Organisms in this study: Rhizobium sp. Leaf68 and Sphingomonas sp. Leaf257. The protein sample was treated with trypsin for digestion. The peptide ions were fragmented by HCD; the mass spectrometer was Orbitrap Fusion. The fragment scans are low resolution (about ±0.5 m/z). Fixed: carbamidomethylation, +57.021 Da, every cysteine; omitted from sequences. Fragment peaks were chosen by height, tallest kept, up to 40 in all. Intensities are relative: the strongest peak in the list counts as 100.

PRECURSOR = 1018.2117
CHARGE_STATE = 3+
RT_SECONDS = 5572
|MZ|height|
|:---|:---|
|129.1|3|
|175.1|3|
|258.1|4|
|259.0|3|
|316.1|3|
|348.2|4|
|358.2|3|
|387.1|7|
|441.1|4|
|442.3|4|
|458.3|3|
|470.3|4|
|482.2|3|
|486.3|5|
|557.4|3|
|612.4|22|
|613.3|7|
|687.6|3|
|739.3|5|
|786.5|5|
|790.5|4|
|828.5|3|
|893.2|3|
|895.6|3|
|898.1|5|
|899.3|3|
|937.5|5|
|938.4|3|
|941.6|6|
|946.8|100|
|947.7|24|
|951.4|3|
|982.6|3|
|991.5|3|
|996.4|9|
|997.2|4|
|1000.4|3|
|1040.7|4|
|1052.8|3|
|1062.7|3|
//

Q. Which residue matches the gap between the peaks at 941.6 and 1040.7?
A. Taking the difference yields 99.1, in agreement with valine (V), residue mass 99.1.

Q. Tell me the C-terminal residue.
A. R (arginine).

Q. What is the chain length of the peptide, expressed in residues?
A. Its length is 28 residues.

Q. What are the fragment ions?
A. 175.1 is y1 | 612.4 is y5 | 828.5 is y7 | 941.6 is y8 | 1040.7 is y9 | 898.1 is y16^2 | 946.8 is y17^2 | 996.4 is y18^2 | 1052.8 is y19^2 | 129.1 is b2 | 258.1 is b3 | 387.1 is b4 | 486.3 is b5 | 786.5 is b8 | 1062.7 is b10 | 458.3 is a5 | 613.3 is y5 13C

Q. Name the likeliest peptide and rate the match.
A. AGEEVTQAYLVPPATDEKLVLTDPVLQR
Assignment confidence: 99%
Close rivals: none close

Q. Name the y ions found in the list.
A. y1, y5, y7, y8, y9, y16, y17, y18 and y19.

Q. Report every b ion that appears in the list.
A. b2, b3, b4, b5, b8 and b10.